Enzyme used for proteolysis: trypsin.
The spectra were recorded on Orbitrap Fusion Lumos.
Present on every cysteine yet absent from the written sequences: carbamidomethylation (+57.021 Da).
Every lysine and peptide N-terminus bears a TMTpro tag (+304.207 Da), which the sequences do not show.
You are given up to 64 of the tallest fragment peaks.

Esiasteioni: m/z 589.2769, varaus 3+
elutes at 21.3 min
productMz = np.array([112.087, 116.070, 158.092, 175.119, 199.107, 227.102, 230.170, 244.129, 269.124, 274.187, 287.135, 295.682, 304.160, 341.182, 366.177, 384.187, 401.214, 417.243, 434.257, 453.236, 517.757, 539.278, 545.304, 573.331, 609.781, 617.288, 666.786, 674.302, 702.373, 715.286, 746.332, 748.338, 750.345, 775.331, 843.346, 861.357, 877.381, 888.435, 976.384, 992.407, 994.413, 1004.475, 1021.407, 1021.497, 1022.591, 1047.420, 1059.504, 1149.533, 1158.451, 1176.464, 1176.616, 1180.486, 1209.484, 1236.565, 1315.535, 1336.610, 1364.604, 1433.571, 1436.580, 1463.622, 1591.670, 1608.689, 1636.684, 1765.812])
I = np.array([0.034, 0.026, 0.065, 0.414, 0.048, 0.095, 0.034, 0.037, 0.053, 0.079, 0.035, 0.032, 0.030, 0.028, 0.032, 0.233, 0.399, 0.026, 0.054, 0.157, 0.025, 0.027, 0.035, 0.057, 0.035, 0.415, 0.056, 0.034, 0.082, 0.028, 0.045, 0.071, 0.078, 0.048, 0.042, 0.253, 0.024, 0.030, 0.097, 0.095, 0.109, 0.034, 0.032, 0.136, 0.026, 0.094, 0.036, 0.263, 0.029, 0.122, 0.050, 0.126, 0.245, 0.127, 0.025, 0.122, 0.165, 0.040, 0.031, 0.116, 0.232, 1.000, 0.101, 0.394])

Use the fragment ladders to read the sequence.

Converting the precursor at m/z 589.2769 (3+) to neutral mass gives 1764.809 Da.

y ladder (C-terminus first), start = water + proton (19.018):
y1 175.119: +156.101 = R
y2 304.160: +129.041 = E
y3 401.214: +97.054 = P
y5 617.288: +216.074 = perhaps D + T, or E + S (order unknown)
y7 861.357: +244.069 = perhaps D + E, or M(+15.99) + P (order unknown)
y8 976.384: +115.027 = D
y9 1047.420: +71.036 = A
y10 1176.464: +129.044 = E
Step from the last y ion to MH+: 589.35 = perhaps E + R, or V + W, after taking off the terminal +304.21 (order unknown)

b ladder, read from the N-terminal end, beginning with a proton (1.007):
b1 434.257: +433.250 = E with the terminal +304.21
b(n) 1149.533: +715.276 = an unread stretch
b(n) 1236.565: +87.032 = S

Between the cleavages of b 434.257 and y 1176.464, by the precursor mass: 156.10 = R
Between the cleavages of b 1236.565 and y 401.214, by the precursor mass: 129.04 = E

Sequence with mass gaps: EREAD{244.069}SEPER.

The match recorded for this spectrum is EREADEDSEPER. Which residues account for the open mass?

The gap of 244.069 is ED, calculated 244.070.
Total: 1764.809 Da calculated, 1764.809 Da from the precursor.

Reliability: 0.99
Peaks accounted for:
- 175.119: y(1)
- 304.160: y(2)
- 401.214: y(3)
- 617.288: y(5)
- 861.357: y(7)
- 976.384: y(8)
- 1047.420: y(9)
- 1176.464: y(10)
- 666.786: y(11)²⁺
- 434.257: b(1)
- 295.682: b(2)²⁺
- 453.236: b(5)²⁺
- 517.757: b(6)²⁺
- 1149.533: b(7)
- 1236.565: b(8)
- 158.092: y(1)-NH3
- 287.135: y(2)-NH3
- 384.187: y(3)-NH3
- 715.286: y(6)-NH3
- 843.346: y(7)-H2O
- 1158.451: y(10)-H2O
- 1315.535: y(11)-NH3
- 573.331: b(2)-NH3
- 702.373: b(3)-NH3
- 888.435: b(5)-NH3
- 609.781: b(8)-H2O²⁺
- 674.302: b(9)-H2O²⁺
- 1765.812: p
- 199.107: int. EP-CO
- 227.102: int. EP
- 112.087: immonium R-NH3